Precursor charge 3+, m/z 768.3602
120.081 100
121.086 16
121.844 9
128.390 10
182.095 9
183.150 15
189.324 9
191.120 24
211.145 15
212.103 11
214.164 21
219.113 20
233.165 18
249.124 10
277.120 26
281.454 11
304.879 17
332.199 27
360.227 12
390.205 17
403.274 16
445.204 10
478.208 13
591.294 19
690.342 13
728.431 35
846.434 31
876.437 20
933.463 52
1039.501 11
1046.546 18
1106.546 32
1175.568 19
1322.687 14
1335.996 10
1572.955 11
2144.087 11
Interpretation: GTAYITDVGMTGPYDGILGMDR [60%]
Peak annotations:
120.081 100 unassigned
121.086 16 unassigned
121.844 9 unassigned
128.390 10 unassigned
182.095 9 unassigned
183.150 15 unassigned
189.324 9 unassigned
191.120 24 unassigned
211.145 15 unassigned
212.103 11 b3-H2O
214.164 21 unassigned
219.113 20 unassigned
233.165 18 unassigned
249.124 10 unassigned
277.120 26 unassigned
281.454 11 unassigned
304.879 17 unassigned
332.199 27 unassigned
360.227 12 unassigned
390.205 17 unassigned
403.274 16 unassigned
445.204 10 unassigned
478.208 13 y4
591.294 19 y5
690.342 13 unassigned
728.431 35 unassigned
846.434 31 unassigned
876.437 20 y8
933.463 52 unassigned
1039.501 11 y9
1046.546 18 unassigned
1106.546 32 unassigned
1175.568 19 y11-H2O
1322.687 14 unassigned
1335.996 10 unassigned
1572.955 11 unassigned
2144.087 11 unassigned

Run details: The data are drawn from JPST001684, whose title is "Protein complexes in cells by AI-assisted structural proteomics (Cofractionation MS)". Organism(s): Bacillus subtilis subsp. subtilis str. 168. Sample conditions: strain: 168. Digestion protease: trypsin. Measured on Q Exactive.